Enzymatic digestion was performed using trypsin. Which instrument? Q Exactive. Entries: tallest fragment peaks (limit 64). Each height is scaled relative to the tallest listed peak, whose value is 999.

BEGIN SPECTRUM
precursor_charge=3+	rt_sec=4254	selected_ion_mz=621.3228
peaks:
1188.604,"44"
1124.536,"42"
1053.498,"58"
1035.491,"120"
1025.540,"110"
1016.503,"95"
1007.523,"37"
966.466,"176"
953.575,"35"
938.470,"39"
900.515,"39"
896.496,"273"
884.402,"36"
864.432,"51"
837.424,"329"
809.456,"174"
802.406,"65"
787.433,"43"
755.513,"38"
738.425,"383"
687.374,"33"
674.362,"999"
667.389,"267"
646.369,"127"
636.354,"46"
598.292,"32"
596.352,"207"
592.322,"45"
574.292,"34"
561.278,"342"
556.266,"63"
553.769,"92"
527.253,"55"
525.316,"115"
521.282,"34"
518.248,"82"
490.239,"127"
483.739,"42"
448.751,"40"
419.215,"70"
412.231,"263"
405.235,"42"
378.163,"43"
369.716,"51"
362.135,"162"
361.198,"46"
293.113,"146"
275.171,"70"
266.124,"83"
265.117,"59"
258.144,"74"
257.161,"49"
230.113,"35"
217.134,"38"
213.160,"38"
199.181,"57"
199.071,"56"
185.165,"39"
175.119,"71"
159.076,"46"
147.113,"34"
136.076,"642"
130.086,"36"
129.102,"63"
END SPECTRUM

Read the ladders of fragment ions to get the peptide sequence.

From precursor m/z 621.3228 and charge 3+, the neutral mass comes to 1860.947 Da.

y series, read from the C-terminus, beginning at water plus a proton (19.018):
y1 147.113: +128.095 = K
y2 275.171: +128.058 = Q
y3 412.231: +137.060 = H
y4 525.316: +113.085 = L/I
y5 596.352: +71.036 = A
y6 667.389: +71.037 = A
y7 738.425: +71.036 = A
y8 809.456: +71.031 = A
y9 896.496: +87.040 = S
y10 1025.540: +129.044 = E
y11 1188.604: +163.064 = Y
Remainder from the last y ion to MH+: 673.35 = an unresolved gap

b fragments, read from the N-terminus, starting with one proton (1.007):
b? 490.239: +489.232 = an unresolved gap
b? 561.278: +71.039 = A
b? 674.362: +113.084 = L/I
b? 837.424: +163.062 = Y
b? 966.466: +129.042 = E
b? 1053.498: +87.032 = S
b? 1124.536: +71.038 = A

Result: [gap 489.232]ALYESAAAALHQK, incomplete where a mass is shown. Any L could be I.

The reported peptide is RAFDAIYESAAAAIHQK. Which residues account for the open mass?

Gap 489.232 -> RAFD (489.234)
The peptide's calculated mass is 1860.948 Da.

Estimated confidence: 99%
Fragment ions: y1-H2O (129.10); y1-NH3 (130.09); immonium Y (136.08); y1 (147.11); internal-SA (159.08); internal-SAA (230.11); y2-H2O (257.16); y2-NH3 (258.14); internal-YE-CO (265.12); internal-HQ (266.12); y2 (275.17); internal-YE (293.11); y7^2+ (369.72); y8^2+ (405.24); y3 (412.23); b7^2+ (419.22); y9^2+ (448.75); b8^2+ (483.74); b4 (490.24); b9-H2O^2+ (518.25); y4 (525.32); b9^2+ (527.25); b10-H2O^2+ (553.77); b5 (561.28); y5 (596.35); b11^2+ (598.29); a6 (646.37); y6 (667.39); b6 (674.36); y7 (738.43); y8 (809.46); b7 (837.42); y9 (896.50); a8 (938.47); b8 (966.47); y10-H2O (1007.52); y10 (1025.54); b9-H2O (1035.49); b9 (1053.50); b10 (1124.54); y11 (1188.60)